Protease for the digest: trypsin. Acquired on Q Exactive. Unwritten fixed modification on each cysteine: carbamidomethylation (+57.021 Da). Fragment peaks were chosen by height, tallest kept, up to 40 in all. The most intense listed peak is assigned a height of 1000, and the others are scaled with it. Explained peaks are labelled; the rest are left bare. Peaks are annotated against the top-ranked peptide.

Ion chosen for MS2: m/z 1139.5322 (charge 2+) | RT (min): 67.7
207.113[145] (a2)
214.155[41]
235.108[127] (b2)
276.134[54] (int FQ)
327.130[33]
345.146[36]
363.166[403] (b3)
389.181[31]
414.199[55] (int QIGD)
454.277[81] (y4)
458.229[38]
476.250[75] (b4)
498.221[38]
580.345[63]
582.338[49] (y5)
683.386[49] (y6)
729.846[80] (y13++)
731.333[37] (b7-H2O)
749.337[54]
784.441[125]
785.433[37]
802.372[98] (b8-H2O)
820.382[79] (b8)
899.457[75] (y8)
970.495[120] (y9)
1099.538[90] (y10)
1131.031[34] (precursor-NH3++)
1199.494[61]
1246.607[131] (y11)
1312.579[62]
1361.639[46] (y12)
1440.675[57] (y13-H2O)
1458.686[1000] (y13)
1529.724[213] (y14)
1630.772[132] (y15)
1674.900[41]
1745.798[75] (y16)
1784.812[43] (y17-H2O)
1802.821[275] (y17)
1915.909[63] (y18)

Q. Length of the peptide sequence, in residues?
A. The peptide is 21 residues long.

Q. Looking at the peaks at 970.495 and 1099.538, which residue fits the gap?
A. Between the peaks lies a gap of 129.043, matching glutamate (E), for which the residue mass is 129.043.

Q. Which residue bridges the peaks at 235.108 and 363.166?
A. The distance between the peaks is 128.058, which fits the residue mass of glutamine (Q), 128.059.

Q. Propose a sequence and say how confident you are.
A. SFQIGDTAPDFEADTTQGHIK
Estimated probability: 99%
Other possibilities: none found

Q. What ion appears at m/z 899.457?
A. Peak m/z 899.457 -> y8: the last 8 residues (DTTQGHIK), charge 1+.

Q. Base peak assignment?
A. m/z 1458.686 is due to y13, that is, the last 13 residues (PDFEADTTQGHIK), charge 1+.